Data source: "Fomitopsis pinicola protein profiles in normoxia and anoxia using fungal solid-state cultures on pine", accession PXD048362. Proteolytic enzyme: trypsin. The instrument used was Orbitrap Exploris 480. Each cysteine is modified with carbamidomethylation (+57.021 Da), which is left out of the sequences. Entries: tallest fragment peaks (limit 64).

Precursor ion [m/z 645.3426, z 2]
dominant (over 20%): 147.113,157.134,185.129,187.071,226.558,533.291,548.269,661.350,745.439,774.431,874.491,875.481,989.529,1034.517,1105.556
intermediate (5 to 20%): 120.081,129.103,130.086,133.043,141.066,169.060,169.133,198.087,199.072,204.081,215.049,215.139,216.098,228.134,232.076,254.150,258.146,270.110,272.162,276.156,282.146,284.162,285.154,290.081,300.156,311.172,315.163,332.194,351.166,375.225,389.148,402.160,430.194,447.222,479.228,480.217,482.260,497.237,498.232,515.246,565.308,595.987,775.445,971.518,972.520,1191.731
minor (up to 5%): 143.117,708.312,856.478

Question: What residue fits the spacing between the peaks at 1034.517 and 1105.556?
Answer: The match is alanine (A): gap 71.039, residue mass 71.037.

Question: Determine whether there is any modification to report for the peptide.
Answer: Nope.

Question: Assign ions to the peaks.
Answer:
- 129.10: y(1)-H2O
- 130.09: y(1)-NH3
- 133.04: immonium C(cam)
- 147.11: y(1)
- 157.13: a(2)
- 185.13: b(2)
- 254.15: int. LGT-H2O
- 258.15: y(2)-H2O
- 272.16: int. LGT
- 276.16: y(2)
- 375.23: y(3)
- 389.15: int. CEV
- 533.29: y(5)
- 745.44: y(7)
- 856.48: y(8)-H2O
- 874.49: y(8)
- 1034.52: y(9)
- 1105.56: y(10)

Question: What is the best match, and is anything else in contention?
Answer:
1) AIACEVLGTVEK 99%
Further peaks fit a co-eluting peptide: EGLNTILTDNAK (2+, m/z 644.84): b(2) 187.07, b(3) 300.16, y(3) 332.19, y(4) 447.22, b(5) 515.25, y(5) 548.27, y(6) 661.35, y(7) 774.43, y(8) 875.48, y(9) 989.53